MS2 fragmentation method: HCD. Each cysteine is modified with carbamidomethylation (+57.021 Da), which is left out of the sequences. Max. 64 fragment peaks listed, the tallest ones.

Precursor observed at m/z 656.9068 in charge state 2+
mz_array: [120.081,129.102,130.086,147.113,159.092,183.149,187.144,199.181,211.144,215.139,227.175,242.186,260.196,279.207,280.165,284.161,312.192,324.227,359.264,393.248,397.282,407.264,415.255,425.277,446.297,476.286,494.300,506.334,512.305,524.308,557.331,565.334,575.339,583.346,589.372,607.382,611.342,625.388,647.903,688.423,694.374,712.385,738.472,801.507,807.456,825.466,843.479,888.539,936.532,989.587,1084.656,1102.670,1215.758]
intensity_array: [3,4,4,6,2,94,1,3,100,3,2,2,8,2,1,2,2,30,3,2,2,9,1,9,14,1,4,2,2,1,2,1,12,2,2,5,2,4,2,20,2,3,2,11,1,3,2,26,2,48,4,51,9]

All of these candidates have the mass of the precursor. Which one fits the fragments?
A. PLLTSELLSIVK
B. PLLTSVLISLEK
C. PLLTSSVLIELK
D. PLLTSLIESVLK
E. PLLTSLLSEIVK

PLLTSLIESVLK (D).

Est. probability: 0.99
Explained peaks: 129.10 is y1-H2O; 130.09 is y1-NH3; 147.11 is y1; 183.15 is a2; 187.14 is internal-LT-CO; 199.18 is internal-LL-CO; 211.14 is b2; 215.14 is internal-LT; 227.18 is internal-LL; 242.19 is y2-H2O; 260.20 is y2; 324.23 is b3; 359.26 is y3; 397.28 is a4; 407.26 is b4-H2O; 415.26 is internal-LLTS; 425.28 is b4; 446.30 is y4; 494.30 is b5-H2O; 512.31 is b5; 557.33 is y5-H2O; 575.34 is y5; 607.38 is b6-H2O; 625.39 is b6; 647.90 is parent-H2O++; 688.42 is y6; 738.47 is b7; 801.51 is y7; 888.54 is y8; 936.53 is b9-H2O; 989.59 is y9; 1084.66 is y10-H2O; 1102.67 is y10; 1215.76 is y11